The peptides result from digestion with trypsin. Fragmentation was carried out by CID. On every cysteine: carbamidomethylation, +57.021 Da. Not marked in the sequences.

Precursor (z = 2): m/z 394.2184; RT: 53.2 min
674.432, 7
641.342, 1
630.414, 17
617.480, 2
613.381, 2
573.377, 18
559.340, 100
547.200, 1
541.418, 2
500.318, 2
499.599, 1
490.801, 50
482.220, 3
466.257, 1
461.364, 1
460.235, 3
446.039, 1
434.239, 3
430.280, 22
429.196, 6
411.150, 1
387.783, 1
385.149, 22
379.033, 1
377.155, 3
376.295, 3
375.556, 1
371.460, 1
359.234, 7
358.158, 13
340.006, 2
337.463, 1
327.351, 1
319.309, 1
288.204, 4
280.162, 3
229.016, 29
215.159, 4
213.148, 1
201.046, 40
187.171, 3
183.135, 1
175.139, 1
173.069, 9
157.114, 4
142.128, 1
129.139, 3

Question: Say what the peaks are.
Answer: 288.20 y2, 359.23 y3, 430.28 y4, 559.34 y5, 280.16 y5^2, 358.16 b3, 429.20 b4, 482.22 b5-18

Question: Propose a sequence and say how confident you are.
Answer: DIEAALR, probability 0.98

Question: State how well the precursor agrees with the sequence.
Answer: The computed m/z is 394.2191; the error is therefore -1.7 ppm.

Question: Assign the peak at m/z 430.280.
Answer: m/z 430.280, ion y4, the last 4 residues (AALR), charge 1+.

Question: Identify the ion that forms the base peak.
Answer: m/z 559.340 is due to y5, that is, the last 5 residues (EAALR), charge 1+.

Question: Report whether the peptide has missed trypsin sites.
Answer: Zero missed sites.